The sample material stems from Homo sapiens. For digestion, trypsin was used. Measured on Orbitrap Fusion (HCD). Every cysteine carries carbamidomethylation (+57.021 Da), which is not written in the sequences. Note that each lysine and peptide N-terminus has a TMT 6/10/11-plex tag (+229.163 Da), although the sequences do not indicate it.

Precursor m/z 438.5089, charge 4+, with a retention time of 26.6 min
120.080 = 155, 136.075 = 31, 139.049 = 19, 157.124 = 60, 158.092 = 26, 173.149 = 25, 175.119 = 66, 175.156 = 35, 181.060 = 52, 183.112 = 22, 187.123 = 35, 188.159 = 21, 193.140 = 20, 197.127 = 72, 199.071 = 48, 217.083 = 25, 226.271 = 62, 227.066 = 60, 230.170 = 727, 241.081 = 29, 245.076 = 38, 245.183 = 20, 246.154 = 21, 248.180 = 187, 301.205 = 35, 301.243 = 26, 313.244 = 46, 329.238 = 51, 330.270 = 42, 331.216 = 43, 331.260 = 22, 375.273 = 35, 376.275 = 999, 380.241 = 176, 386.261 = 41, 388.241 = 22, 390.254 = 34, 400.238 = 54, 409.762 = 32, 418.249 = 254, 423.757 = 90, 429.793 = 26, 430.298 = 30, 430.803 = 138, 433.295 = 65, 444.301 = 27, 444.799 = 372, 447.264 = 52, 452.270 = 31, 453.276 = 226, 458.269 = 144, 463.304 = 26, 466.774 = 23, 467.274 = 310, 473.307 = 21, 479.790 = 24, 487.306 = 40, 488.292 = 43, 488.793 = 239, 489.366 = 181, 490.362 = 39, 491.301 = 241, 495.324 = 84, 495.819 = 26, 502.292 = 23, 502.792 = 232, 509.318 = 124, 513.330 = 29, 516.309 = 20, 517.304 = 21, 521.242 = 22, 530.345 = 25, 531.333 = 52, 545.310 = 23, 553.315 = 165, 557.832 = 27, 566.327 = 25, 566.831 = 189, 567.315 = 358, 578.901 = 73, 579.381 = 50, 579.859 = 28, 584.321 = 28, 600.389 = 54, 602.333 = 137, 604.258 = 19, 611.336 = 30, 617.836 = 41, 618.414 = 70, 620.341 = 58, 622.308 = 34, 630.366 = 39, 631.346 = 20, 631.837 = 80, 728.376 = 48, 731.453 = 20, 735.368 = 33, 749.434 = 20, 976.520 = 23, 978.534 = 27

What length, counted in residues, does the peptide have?
Its length is 10 residues.

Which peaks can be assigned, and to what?
mz,ion
230.170,tag ion
245.183,y2++
376.275,y1
380.241,b3++
423.757,b4++
458.269,b5-H2O++
467.274,b5++
489.366,y2
502.792,b6++
567.315,b7++
600.389,y3-H2O
631.837,b8++

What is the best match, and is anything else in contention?
KGDSSAEELK [0.99]